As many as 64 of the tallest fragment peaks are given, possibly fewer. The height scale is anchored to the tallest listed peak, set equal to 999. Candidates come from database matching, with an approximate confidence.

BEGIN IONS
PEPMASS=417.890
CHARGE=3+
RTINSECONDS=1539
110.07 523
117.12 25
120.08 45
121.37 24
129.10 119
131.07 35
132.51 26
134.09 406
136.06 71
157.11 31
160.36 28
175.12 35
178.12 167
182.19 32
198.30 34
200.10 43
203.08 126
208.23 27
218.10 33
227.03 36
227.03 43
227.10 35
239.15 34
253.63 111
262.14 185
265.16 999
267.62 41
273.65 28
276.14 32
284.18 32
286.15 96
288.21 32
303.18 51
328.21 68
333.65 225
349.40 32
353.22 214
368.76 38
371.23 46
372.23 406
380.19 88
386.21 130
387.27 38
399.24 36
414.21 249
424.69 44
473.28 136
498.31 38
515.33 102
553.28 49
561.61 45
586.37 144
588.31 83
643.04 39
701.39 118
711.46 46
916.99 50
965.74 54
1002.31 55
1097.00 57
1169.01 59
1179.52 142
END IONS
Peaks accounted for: 288.21 (y2 +RL), 387.27 (y3 +V), 515.33 (y4 +Q), 586.37 (y5 +A), 701.39 (y6 +D), 286.15 (b2 +RE), 414.21 (b3 +Q), 276.14 (b4++ +H), 333.65 (b5++ +D), 498.31 (y4-NH3), 267.62 (b4-NH3++), 424.69 (b7-NH3++), 386.21 (a3), 110.07 (imm. H)
Shortlist:
1. REQHDAQVRL (very high, 99%)
Chemical formula: C51H86N20O17; Backbone bonds with an ion: 7 of 9; Protein's organism: Homo sapiens; Order not shown by the fragments: R1-E2, R9-L10

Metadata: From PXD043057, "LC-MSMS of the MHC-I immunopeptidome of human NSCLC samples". The biological source of the sample is Homo sapiens. Recorded for this sample: material: lung tumor tissue; clinical group: non-small cell lung carcinoma; extract: MHC class I immunoprecipitation (W6/32), eluted peptides. The peptides were measured without protease digestion. Mass spectrometer used: orbitrap.